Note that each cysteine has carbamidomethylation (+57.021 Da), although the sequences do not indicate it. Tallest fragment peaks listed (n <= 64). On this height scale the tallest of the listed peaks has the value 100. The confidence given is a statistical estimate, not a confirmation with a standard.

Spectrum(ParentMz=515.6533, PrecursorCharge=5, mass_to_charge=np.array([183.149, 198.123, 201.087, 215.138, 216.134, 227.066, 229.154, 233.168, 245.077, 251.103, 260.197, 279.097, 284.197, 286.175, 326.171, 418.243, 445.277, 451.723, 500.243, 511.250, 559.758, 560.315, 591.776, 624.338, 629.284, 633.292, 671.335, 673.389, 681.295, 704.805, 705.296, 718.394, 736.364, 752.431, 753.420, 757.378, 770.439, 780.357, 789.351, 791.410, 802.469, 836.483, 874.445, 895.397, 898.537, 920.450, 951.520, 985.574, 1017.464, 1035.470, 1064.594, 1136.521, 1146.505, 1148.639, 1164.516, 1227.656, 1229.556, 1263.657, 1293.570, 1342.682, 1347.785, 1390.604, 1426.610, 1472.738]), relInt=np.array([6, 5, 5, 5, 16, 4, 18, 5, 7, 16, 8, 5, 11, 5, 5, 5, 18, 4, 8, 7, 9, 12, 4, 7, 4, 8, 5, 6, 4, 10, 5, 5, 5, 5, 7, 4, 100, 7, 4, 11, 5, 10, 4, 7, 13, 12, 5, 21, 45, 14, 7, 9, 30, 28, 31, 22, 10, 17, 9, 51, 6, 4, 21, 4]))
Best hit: EDYKDRIDEFDYSKPLDGQIK (confidence 99%)
Elemental formula: C114H172N28O40
Monoisotopic mass: 2573.2286 Da
Share of listed intensity explained: 65%
Organism: Nematostella vectensis
Observed mass: 2573.230 Da
Stretches of unproven order: E1-D2, Y3-I7, L16-D17, G18-Q19, I20-K21
Matched peaks:
198.123 internal-SK-H2O
216.134 internal-SK
227.066 b2-H2O+
245.077 b2+
251.103 internal-YS
260.197 y2+
279.097 internal-DY
326.171 internal-PLD
445.277 y4+
451.723 b7-H2O++
500.243 internal-DRID
511.250 internal-PLDGQ
624.338 internal-PLDGQI
673.389 y6+
704.805 b11-H2O++
705.296 b11-NH3++
752.431 y7-H2O+
753.420 y7-NH3+
770.439 y7+
789.351 b6-H2O+
898.537 y8+
920.450 b7+
985.574 y9+
1017.464 b8-H2O+
1035.470 b8+
1136.521 a9+
1146.505 b9-H2O+
1148.639 y10+
1164.516 b9+
1263.657 y11+
1293.570 b10-H2O+
1426.610 b11+

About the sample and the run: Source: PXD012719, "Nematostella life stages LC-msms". The analysed material came from Nematostella vectensis. Proteins were digested with trypsin. Recorded on Q Exactive. Fragment peaks have been charge-reduced to 1+ wherever their charge could be determined.